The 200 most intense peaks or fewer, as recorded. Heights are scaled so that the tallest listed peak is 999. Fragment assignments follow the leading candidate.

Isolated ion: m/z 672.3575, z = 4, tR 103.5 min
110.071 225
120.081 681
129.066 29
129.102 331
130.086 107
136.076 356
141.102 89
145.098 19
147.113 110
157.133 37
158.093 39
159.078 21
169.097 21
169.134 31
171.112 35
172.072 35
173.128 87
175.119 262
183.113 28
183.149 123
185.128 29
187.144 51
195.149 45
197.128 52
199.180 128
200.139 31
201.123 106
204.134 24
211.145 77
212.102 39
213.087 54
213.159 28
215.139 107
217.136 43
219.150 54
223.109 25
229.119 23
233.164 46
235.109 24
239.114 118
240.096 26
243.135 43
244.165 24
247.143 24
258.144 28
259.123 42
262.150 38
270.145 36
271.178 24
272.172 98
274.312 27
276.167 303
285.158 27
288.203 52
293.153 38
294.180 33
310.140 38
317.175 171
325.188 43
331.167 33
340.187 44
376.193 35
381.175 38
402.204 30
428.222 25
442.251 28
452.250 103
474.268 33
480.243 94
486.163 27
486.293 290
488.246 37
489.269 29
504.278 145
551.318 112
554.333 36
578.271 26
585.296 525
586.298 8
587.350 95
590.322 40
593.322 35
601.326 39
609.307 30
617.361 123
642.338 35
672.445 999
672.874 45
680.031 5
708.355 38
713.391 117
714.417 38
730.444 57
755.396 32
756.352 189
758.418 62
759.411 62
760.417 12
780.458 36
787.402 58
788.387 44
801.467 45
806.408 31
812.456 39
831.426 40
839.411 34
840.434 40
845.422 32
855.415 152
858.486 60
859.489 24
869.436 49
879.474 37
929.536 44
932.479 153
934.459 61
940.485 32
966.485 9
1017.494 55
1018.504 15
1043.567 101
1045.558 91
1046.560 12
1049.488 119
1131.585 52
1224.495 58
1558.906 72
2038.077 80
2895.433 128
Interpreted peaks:
* 136.076 = immonium Y
* 157.133 = a2
* 158.093 = y1-NH3
* 175.119 = y1
* 185.128 = b2
* 271.178 = y2-NH3
* 288.203 = y2
* 504.278 = y4
* 554.333 = b5
* 617.361 = y5
* 730.444 = y6
* 929.536 = y8
Match: ALQQLPTVIADNAGYDSAQLISELR (90%)
Mods: none; Formula: C117H192N32O40; Calculated monoisotopic mass: 2685.3974 Da; Precursor error: +1.3 ppm; Matched intensity: 12%; Bond coverage: 8 of 24; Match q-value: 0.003; Protein: T-complex protein 1 subunit beta (409809, A0A7M7R5N3); Taxon: Apis mellifera; Measured neutral mass: 2685.401 Da
Likely also present: FVEPPDAVLDFWDPIEK (3+), giving y1 147.113, b2 247.143, y4 486.293, b7 756.352, y6 787.402, y8 1049.488

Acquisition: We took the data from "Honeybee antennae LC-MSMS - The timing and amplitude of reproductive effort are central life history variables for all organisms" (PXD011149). Source organism: Apis mellifera. For digestion, trypsin was used. Tandem mass spectra were obtained on Q Exactive.